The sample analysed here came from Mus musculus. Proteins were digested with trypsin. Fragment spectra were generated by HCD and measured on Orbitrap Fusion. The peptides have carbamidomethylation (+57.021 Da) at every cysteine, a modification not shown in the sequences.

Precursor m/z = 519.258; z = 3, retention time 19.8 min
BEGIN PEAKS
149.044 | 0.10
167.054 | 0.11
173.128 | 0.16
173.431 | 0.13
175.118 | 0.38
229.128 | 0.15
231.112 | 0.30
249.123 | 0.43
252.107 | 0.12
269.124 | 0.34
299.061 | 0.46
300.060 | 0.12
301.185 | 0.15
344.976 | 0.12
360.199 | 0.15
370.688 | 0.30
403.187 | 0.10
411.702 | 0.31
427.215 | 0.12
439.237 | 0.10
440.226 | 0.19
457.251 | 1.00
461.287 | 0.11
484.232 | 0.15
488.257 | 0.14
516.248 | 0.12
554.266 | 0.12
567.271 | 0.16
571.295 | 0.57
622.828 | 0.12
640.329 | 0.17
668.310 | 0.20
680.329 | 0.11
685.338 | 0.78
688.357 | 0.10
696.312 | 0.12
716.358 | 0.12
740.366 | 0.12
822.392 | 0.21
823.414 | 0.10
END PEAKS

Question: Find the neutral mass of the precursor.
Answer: By the relation M = (m/z − 1.00728) × 3, M is 1554.752 Da.

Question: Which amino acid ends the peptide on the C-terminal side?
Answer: Arginine (R).

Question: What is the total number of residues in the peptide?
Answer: It has 13 residues.

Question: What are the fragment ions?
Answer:
mz,ion
175.118,y1
360.199,y3
457.251,y4
229.128,y4 2+
571.295,y5
685.338,y6
822.392,y7
411.702,y7 2+
640.329,y11 2+
440.226,y4-NH3
554.266,y5-NH3
668.310,y6-NH3
403.187,y7-NH3 2+
567.271,y10-H2O 2+
516.248,b4-H2O
716.358,b6-H2O
427.215,b7-H2O 2+
484.232,b8-H2O 2+
249.123,a2
252.107,internal HN

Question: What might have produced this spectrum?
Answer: EFKESLHNNPANR
ID confidence: 0.99